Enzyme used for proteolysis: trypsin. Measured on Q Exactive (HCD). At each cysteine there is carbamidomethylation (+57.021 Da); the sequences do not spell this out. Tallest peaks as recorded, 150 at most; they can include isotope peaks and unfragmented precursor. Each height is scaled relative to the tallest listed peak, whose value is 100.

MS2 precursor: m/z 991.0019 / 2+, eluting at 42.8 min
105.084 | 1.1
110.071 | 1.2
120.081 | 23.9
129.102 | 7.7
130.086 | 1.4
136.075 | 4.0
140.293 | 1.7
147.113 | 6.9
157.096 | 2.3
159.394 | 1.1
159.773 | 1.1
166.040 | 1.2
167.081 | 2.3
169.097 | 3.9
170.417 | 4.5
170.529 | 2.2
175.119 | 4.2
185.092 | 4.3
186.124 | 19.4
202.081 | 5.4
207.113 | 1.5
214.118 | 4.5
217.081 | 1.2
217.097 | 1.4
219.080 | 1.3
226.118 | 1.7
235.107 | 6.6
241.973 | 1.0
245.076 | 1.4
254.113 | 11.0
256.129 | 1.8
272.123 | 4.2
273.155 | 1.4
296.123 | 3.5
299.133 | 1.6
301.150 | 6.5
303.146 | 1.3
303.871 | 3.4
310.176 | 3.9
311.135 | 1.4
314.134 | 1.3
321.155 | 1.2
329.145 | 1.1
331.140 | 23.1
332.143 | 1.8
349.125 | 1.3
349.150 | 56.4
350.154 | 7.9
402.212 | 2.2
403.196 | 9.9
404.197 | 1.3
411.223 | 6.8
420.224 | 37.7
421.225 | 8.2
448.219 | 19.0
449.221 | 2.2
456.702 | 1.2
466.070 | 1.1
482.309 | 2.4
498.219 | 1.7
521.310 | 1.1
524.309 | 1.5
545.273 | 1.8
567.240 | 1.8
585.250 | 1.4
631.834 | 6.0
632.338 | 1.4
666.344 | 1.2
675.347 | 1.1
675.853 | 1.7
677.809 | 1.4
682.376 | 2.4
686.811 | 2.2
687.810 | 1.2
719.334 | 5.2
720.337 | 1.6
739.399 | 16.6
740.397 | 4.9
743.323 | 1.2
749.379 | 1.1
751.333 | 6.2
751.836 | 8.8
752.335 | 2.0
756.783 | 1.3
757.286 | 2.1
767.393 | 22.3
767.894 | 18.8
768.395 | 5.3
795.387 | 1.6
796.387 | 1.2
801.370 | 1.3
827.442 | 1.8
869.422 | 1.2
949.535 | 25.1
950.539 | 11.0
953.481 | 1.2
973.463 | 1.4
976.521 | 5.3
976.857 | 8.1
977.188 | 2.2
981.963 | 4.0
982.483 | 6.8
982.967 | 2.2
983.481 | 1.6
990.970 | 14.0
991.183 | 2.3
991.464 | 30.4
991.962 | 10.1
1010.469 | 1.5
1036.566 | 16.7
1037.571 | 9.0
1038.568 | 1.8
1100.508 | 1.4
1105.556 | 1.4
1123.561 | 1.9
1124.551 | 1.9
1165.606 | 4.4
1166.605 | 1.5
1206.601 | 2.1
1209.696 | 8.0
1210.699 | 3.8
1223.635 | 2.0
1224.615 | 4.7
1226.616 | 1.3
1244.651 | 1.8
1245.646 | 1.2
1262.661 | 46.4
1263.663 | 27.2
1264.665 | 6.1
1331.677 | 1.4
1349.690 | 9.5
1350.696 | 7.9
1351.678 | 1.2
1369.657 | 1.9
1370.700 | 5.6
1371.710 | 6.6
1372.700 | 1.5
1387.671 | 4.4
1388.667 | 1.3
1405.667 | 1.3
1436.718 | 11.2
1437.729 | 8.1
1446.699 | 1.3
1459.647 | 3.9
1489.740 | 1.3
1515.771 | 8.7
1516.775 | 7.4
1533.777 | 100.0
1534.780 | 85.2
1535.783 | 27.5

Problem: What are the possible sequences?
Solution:
1) FSNVPSSPESPIGGTITYK (confidence 0.99)

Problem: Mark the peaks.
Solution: 120.081 F immonium; 129.102 y1-H2O; 130.086 y1-NH3; 136.075 Y immonium; 147.113 y1; 157.096 int. PS-CO; 167.081 int. PS-H2O; 185.092 int. PS; 186.124 int. NV-CO; 202.081 int. SN; 207.113 a2; 214.118 int. NV; 217.081 int. ES; 217.097 b2-H2O; 235.107 b2; 254.113 int. PSS-H2O; 272.123 int. PSS; 296.123 int. SPE-H2O; 301.150 int. SNV; 310.176 y2; 314.134 int. SPE; 321.155 a3; 331.140 b3-H2O; 332.143 b3-H2O isotope; 349.150 b3; 350.154 b3 isotope; 411.223 y3; 420.224 a4; 421.225 a4 isotope; 448.219 b4; 449.221 b4 isotope; 498.219 int. PSSPE; 524.309 y4; 545.273 b5; 585.250 int. PSSPES; 631.834 y12++; 632.338 y12++ isotope; 666.344 y13-H2O++; 675.347 y13++; 675.853 y13++ isotope; 682.376 y6; 719.334 b7; 720.337 b7 isotope; 739.399 y7; 740.397 y7 isotope; 767.393 y15++; 767.894 y15++ isotope; 768.395 y15++ 2nd isotope; 949.535 y9; 950.539 y9 isotope; 982.483 parent-NH3++; 1036.566 y10; 1037.571 y10 isotope; 1038.568 y10 2nd isotope; 1165.606 y11; 1166.605 y11 isotope; 1244.651 y12-H2O; 1245.646 y12-H2O isotope; 1262.661 y12; 1263.663 y12 isotope; 1264.665 y12 2nd isotope; 1331.677 y13-H2O; 1349.690 y13; 1350.696 y13 isotope; 1436.718 y14; 1437.729 y14 isotope; 1515.771 y15-H2O; 1516.775 y15-H2O isotope; 1533.777 y15; 1534.780 y15 isotope; 1535.783 y15 2nd isotope

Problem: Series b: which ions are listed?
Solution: b2, b3, b4, b5 and b7.

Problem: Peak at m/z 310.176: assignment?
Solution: The peak at m/z 310.176 belongs to y2, i.e. the last 2 residues (YK), charge 1+.

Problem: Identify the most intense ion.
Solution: m/z 1533.777 is due to y15, that is, the last 15 residues (PSSPESPIGGTITYK), charge 1+.

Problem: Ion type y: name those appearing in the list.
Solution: y1, y2, y3, y4, y6, y7, y9, y10, y11, y12, y13, y14 and y15.